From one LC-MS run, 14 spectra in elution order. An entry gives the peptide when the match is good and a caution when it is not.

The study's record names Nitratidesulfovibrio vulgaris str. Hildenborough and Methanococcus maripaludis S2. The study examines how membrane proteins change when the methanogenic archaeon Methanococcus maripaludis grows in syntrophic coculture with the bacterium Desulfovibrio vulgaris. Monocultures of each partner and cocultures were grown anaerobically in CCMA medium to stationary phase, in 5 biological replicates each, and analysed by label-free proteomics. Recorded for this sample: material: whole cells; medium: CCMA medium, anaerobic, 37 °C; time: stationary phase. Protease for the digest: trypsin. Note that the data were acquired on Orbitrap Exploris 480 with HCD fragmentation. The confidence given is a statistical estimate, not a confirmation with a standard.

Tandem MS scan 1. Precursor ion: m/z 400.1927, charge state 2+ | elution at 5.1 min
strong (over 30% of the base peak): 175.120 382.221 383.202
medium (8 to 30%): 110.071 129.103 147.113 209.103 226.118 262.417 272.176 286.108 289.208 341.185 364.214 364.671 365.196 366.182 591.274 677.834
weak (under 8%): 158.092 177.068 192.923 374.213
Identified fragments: imm(H) = 110.07 | y1-NH3 = 158.09 | y1 = 175.12 | b2 = 209.10 | y6(2+) = 364.67 | y5 = 591.27
Candidate sequences:
1. AHDEATR, 65%

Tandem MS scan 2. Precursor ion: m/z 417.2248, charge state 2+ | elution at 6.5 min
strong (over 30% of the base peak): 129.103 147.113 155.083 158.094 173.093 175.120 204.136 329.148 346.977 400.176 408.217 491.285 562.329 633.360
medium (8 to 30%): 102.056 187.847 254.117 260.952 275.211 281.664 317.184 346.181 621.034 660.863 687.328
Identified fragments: a1 = 102.06 | y1-H2O = 129.10 | y1 = 147.11 | a2 = 173.09 | b3-H2O = 254.12 | y2 = 275.21 | y5(2+) = 281.66 | y6(2+) = 317.18 | precursor-H2O(2+) = 408.22 | y4 = 491.29 | y5 = 562.33 | y6 = 633.36 | b7 = 687.33
Candidate sequences:
1. EAAASEKK, 90%
Theoretical neutral mass: 832.4290 Da | Precursor error: +7.2 ppm | Intensity explained: 62% | Cleavages seen: 5 of 7 | Source protein: Cytochrome c3 (DVU_2809, Q727P6)

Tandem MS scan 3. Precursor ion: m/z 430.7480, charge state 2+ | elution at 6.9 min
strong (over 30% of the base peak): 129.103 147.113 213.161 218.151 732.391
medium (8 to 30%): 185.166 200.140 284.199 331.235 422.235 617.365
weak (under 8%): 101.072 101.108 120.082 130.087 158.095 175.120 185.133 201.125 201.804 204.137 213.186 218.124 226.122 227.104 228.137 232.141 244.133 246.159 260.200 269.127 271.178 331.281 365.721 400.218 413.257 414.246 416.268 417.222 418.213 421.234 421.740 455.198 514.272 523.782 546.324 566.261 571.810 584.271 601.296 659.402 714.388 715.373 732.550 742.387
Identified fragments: imm(Q) = 101.07 | a1 = 101.11 | y1-H2O = 129.10 | y1-NH3 = 130.09 | y1 = 147.11 | b2-H2O = 226.12 | b2-NH3 = 227.10 | b2 = 244.13 | y2 = 260.20 | int(GTQL) = 400.22 | precursor-H2O(2+) = 421.74 | precursor-NH3(2+) = 422.24 | y5 = 546.32 | b6-NH3 = 584.27 | b6 = 601.30 | y6 = 617.37 | b7 = 714.39 | y7-NH3 = 715.37 | y7 = 732.39
Candidate sequences:
1. KDAGTQLK, 85%
Theoretical neutral mass: 859.4763 Da | Precursor error: +5.9 ppm | Intensity explained: 39% | Cleavages seen: 5 of 7 | Source protein: Tungsten-containing formylmethanofuran dehydrogenase 2 subunit C (fwdC, P0CW43)

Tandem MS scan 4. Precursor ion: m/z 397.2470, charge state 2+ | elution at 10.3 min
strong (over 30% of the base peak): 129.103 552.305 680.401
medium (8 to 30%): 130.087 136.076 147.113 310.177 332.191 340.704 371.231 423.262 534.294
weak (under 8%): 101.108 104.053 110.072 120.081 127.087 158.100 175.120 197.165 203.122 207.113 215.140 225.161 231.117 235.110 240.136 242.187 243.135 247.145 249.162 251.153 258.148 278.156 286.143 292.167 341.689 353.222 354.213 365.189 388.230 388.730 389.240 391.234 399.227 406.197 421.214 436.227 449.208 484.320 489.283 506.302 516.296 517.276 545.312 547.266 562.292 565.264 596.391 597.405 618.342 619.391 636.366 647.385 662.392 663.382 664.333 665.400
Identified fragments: -
Candidate sequences: unidentified

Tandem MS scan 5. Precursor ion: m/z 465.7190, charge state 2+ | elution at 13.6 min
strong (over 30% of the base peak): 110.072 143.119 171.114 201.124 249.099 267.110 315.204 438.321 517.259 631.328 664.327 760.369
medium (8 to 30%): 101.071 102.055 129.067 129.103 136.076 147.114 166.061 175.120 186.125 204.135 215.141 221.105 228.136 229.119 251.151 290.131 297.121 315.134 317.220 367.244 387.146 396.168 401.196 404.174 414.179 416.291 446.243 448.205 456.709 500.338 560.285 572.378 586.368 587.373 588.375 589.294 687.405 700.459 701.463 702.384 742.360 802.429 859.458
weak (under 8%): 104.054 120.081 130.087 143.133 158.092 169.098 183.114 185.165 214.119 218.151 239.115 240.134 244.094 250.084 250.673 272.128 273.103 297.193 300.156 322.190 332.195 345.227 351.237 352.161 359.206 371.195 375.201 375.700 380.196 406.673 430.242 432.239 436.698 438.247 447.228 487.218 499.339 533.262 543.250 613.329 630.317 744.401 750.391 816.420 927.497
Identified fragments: -
Candidate sequences: none found
Some peaks fit a peptide that may have been co-isolated: GLEANMPAK [z=2] - y1 = 147.11 | b2 = 171.11 | y2 = 218.15 | b3 = 300.16 | y3 = 315.20 | b4 = 371.20 | y4 = 446.24 | y5 = 560.29 | y7 = 760.37

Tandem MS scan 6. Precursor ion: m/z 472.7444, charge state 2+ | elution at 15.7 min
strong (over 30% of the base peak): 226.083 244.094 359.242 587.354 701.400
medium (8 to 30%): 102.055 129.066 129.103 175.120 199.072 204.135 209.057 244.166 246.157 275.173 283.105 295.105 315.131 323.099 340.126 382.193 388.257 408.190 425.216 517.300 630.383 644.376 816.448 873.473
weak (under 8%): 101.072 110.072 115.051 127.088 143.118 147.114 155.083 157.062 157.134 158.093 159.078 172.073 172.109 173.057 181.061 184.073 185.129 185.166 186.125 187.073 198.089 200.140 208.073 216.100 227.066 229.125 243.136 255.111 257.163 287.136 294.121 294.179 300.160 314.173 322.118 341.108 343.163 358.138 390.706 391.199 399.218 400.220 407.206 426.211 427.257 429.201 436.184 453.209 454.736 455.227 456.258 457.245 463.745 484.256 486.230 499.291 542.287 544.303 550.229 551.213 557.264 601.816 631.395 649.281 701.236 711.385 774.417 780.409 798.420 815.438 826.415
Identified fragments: a1 = 102.06 | int(GG) = 115.05 | int(LA-CO) = 157.13 | y1-NH3 = 158.09 | int(NG) = 172.07 | y1 = 175.12 | int(LA) = 185.13 | a2 = 216.10 | b2-H2O = 226.08 | b2-NH3 = 227.07 | y4-NH3(2+) = 229.13 | b2 = 244.09 | y2 = 246.16 | b3-H2O = 283.11 | y5(2+) = 294.18 | b4-H2O = 340.13 | b4-NH3 = 341.11 | int(GGID) = 343.16 | b4 = 358.14 | y3 = 359.24 | y8-H2O(2+) = 399.22 | b5-H2O = 453.21 | y4-H2O = 456.26 | y4-NH3 = 457.25 | precursor-H2O(2+) = 463.75 | y5 = 587.35 | y6 = 644.38 | y7 = 701.40 | y8-NH3 = 798.42 | y8 = 815.44
Candidate sequences:
1. ENGGIDLAR, 95%
Theoretical neutral mass: 943.4723 Da | Precursor error: +2.1 ppm | Intensity explained: 48% | Cleavages seen: 7 of 8 | Source protein: Chaperone protein DnaK (dnaK, Q72DW8)

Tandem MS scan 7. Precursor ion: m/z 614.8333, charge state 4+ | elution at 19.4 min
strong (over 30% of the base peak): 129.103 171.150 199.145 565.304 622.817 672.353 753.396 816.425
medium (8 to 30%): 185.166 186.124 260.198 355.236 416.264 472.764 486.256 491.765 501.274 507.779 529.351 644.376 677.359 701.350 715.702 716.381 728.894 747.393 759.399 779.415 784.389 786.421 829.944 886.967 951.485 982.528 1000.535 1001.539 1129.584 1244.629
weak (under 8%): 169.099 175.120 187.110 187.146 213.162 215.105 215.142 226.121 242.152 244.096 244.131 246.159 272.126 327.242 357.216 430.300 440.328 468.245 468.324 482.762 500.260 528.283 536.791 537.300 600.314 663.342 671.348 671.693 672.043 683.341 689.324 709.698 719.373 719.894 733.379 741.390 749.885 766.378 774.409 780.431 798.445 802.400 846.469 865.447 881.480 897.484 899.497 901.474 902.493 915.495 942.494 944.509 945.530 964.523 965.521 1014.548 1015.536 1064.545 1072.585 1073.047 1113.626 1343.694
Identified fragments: a2 = 171.15 | y1 = 175.12 | int(VI-CO) = 185.17 | int(GK) = 186.12 | int(VD-CO) = 187.11 | int(TI-CO) = 187.15 | b2 = 199.15 | int(VI) = 213.16 | int(VD) = 215.11 | int(TI) = 215.14 | int(K(ac)A) = 242.15 | int(EN) = 244.10 | int(DK) = 244.13 | y2 = 246.16 | int(VDG) = 272.13 | int(IK(ac)A) = 355.24 | int(IDK) = 357.22 | y3 = 416.26 | y8(2+) = 472.76 | int(IDKE) = 486.26 | b9-H2O(2+) = 491.77 | y9(2+) = 501.27 | y10-NH3(2+) = 528.28 | y4 = 529.35 | y10(2+) = 536.79 | y11(2+) = 565.30 | y12(2+) = 622.82 | y5 = 644.38 | y13-H2O(2+) = 663.34 | y13(2+) = 672.35 | y19(3+) = 677.36 | y20(3+) = 715.70 | y14-H2O(2+) = 719.89 | y14(2+) = 728.89 | y6-H2O = 741.39 | y21(3+) = 753.40 | y6 = 759.40 | y15(2+) = 779.42 | b7-H2O = 780.43 | y22(3+) = 786.42 | b7 = 798.45 | y7 = 816.43 | y16(2+) = 829.94 | b8-H2O = 881.48 | y17(2+) = 886.97 | b8 = 899.50 | y18(2+) = 951.49 | b9-H2O = 982.53 | b9 = 1000.54 | y9 = 1001.54 | y19(2+) = 1015.54 | y20-NH3(2+) = 1064.55 | y10 = 1072.59 | y20(2+) = 1073.05 | b10 = 1113.63 | y12 = 1244.63 | y13 = 1343.69
Candidate sequences:
1. VVIDKENTTIVDGAGKGDDIK(ac)AR, 99%
Theoretical neutral mass: 2455.2918 Da | Precursor error: +5.0 ppm | Intensity explained: 77% | Cleavages seen: 22 of 22 | Source protein: Chaperonin GroEL (groEL, Q72AL6)

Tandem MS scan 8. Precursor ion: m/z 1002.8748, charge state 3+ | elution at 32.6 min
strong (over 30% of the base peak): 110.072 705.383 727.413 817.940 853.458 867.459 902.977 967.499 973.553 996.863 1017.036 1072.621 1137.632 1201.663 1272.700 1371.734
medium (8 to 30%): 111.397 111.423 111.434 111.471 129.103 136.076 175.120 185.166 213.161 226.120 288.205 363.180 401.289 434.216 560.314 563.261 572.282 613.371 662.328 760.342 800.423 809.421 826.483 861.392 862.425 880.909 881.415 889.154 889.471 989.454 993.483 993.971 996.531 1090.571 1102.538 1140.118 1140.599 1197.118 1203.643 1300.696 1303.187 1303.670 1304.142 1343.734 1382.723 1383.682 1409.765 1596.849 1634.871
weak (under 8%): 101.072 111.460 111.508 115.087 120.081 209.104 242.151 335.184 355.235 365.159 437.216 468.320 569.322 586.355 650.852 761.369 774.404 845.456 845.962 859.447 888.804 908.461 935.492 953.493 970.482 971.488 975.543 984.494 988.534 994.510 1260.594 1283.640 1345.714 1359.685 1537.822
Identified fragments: -
Candidate sequences: unknown
Some peaks fit a peptide that may have been co-isolated: VLEAPRAELSAYAPQHAEVFVNPDIIR [z=3] - y1 = 175.12 | b2 = 213.16 | y2 = 288.21 | y3 = 401.29 | y5 = 613.37 | y6 = 727.41 | y7 = 826.48 | y8 = 973.55 | y9 = 1072.62 | b11 = 1137.63 | y10 = 1201.66 | y11 = 1272.70 | b12 = 1300.70 | b13 = 1371.73 | y13 = 1537.82 | y14 = 1634.87

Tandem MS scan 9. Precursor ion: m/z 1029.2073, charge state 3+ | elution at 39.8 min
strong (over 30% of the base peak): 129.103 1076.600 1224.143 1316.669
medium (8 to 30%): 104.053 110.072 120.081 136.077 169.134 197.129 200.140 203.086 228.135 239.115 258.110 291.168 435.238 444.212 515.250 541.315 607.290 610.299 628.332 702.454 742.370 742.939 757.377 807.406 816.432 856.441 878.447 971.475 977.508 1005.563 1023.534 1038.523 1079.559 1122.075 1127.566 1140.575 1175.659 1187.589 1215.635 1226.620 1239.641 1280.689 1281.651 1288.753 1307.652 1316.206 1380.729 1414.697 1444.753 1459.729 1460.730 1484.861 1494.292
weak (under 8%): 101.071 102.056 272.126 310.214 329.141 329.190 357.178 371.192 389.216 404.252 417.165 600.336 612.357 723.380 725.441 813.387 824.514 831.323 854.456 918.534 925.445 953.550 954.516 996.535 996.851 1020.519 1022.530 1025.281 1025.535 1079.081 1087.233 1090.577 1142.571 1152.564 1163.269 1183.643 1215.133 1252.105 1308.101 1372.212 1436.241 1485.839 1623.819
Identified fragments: imm(Q) = 101.07 | a1 = 102.06 | imm(H) = 110.07 | imm(F) = 120.08 | y1-H2O = 129.10 | imm(Y) = 136.08 | y3-NH3(2+) = 200.14 | b5 = 515.25 | a6 = 600.34 | b6 = 628.33 | b8 = 742.37 | y18-NH3(2+) = 1020.52 | precursor-NH3(3+) = 1023.53 | y19(2+) = 1079.56 | b23(2+) = 1140.58
Candidate sequences:
1. EAVQSLGGDATSPLYHVAQQGVAEFNRLK, 45%
Probable co-eluting peptide: MAMTYGYVYVASISMGANK [z=2] - b2 = 203.09 | y4 = 389.22 | y6 = 607.29 | y8 = 807.41 | y9 = 878.45 | y10 = 977.51 | y12 = 1239.64 | y14 = 1459.73

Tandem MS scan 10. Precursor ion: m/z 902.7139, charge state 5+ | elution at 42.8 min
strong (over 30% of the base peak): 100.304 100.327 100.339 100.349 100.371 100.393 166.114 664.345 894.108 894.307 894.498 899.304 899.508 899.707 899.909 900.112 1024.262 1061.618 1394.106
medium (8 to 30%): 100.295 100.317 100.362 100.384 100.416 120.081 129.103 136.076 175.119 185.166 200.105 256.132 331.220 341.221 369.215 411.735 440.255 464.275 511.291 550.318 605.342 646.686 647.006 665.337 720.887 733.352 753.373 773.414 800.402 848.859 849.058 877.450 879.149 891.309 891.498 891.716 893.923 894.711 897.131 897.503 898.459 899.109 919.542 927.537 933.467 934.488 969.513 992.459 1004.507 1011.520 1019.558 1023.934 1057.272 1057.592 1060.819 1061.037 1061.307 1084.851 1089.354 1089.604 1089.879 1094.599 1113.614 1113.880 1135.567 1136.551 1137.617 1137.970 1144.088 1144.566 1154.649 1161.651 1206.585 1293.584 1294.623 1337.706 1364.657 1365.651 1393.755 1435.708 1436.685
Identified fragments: -
Candidate sequences: unidentified
Some peaks fit a peptide that may have been co-isolated: SPAIAASAMATVDELSGGR [z=2] - y1 = 175.12 | b3 = 256.13 | b4 = 369.22 | b6 = 511.29 | y7 = 733.35 | b9 = 800.40 | y9 = 933.47 | y10 = 1004.51 | y12 = 1206.59

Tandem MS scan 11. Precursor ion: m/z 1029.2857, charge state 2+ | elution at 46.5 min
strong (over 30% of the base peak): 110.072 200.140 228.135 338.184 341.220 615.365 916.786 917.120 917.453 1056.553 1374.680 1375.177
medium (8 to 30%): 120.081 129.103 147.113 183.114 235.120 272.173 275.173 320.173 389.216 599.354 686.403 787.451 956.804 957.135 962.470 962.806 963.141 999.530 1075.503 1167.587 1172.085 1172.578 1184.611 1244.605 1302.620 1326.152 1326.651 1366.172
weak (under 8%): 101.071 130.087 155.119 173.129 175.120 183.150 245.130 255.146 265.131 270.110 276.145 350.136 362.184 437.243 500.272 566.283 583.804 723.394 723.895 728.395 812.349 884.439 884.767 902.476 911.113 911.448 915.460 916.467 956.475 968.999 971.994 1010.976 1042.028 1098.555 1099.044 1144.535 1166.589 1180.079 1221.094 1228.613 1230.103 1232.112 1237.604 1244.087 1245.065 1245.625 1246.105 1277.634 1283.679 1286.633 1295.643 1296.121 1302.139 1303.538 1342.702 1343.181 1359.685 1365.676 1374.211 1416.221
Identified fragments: -
Candidate sequences: unidentified
Some peaks fit a peptide that may have been co-isolated: NLIFGANYLQSHILHFYHLSAQDFVQGPDTAPFVPR [z=4] - y1 = 175.12 | b2 = 228.14 | y2 = 272.17 | b3 = 341.22 | y5 = 615.37 | y6 = 686.40 | y7 = 787.45 | y8 = 902.48 | y9 = 999.53 | y10 = 1056.55 | y11 = 1184.61 | y12 = 1283.68

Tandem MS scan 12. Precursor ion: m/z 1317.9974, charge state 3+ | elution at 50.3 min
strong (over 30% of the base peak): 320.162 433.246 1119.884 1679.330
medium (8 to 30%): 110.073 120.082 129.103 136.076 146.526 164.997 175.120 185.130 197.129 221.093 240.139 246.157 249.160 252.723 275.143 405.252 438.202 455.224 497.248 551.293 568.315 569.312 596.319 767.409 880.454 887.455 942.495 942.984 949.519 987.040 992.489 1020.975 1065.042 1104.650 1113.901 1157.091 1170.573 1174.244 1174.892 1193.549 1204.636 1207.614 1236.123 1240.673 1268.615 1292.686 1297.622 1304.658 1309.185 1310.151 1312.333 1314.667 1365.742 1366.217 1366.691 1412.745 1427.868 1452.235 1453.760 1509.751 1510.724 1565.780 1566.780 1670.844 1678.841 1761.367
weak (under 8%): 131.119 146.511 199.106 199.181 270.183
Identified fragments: imm(F) = 120.08 | imm(Y) = 136.08 | y1 = 175.12 | b2 = 221.09 | y2 = 246.16 | b3 = 320.16 | a4 = 405.25 | b4 = 433.25 | y17(2+) = 942.50 | y29(2+) = 1565.78 | y31(2+) = 1678.84
Candidate sequences:
1. YGVLYPELDGDFLGTAIEDLPNRAESPFAITPEDAR, 60%

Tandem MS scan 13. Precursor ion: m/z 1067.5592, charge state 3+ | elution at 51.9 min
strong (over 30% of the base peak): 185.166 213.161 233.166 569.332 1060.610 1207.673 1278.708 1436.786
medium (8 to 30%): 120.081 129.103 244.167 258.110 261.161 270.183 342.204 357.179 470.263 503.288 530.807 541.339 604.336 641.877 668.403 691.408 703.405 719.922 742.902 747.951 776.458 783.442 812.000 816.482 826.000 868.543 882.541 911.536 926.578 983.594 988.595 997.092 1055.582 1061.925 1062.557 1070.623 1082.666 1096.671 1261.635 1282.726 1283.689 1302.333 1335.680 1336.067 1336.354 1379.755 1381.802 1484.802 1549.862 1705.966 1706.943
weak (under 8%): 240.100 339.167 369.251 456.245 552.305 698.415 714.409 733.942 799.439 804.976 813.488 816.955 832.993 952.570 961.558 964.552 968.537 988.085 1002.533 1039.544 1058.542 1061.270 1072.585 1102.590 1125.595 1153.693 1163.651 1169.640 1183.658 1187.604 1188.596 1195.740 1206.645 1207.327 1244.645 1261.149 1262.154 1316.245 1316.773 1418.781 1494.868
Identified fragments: imm(F) = 120.08 | y1-H2O = 129.10 | y2 = 244.17 | y4 = 456.25 | y11(2+) = 641.88 | y12(2+) = 719.92 | y13(2+) = 776.46 | y10 = 1183.66 | y11 = 1282.73 | y23(2+) = 1418.78
Candidate sequences:
1. SNYNILNEYLYFDIRVNEKRLSPDPK, 90%
Theoretical neutral mass: 3199.6302 Da | Precursor error: +8.0 ppm | Intensity explained: 10% | Cleavages seen: 7 of 25 | Source protein: Uncharacterized protein (HNP95_001023, A0A7J9PRP6)
Probable co-eluting peptide: LVEQVVDKGSKVVIGVLGTAFPFIVTGTTPK [z=3] - b2 = 213.16 | b3 = 342.20 | b4 = 470.26 | y5 = 503.29 | b5 = 569.33 | y6 = 604.34 | b6 = 668.40 | y7 = 703.41 | b8 = 911.54 | b10 = 1055.58 | y10 = 1060.61 | y14 = 1436.79 | y17 = 1705.97

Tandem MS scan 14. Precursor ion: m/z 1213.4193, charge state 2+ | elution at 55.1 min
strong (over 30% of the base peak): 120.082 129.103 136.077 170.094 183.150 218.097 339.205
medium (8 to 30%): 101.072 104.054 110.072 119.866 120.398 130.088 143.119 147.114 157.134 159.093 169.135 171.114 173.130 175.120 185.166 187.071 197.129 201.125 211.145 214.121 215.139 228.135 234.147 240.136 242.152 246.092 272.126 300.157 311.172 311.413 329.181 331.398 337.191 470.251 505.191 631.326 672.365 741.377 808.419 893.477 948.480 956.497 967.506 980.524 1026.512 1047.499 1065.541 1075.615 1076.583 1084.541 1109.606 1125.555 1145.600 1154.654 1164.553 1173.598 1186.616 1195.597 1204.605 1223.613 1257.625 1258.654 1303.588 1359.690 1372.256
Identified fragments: -
Candidate sequences: unknown